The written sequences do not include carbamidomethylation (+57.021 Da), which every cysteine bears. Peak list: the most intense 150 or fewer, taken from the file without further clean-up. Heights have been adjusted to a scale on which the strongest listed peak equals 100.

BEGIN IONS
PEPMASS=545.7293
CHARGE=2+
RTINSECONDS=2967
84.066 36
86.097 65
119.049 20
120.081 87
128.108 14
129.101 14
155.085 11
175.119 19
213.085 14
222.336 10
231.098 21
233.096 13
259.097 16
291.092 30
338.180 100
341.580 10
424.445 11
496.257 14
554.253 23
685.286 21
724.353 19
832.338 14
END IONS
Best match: EEFMTDYR 99%
Formula: C47H67N11O17S; Theoretical neutral mass: 1089.4437 Da; Bonds covered: 5 of 7; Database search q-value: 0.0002; Precursor neutral mass: 1089.444 Da; Order taken from the database: T5-D6
Annotation: 120.08 F immonium; 175.12 y1; 231.10 a2; 233.10 internal MT; 259.10 b2; 338.18 y2; 554.25 y4; 685.29 y5

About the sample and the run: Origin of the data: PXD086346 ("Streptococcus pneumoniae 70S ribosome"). Sample origin: Streptococcus pneumoniae TIGR4. The sample: strain: TIGR4; material: purified 70S ribosome; extract: in-gel trypsin digest, three gel slices. Enzymatic digestion was performed using trypsin. Data were collected on Q Exactive HF.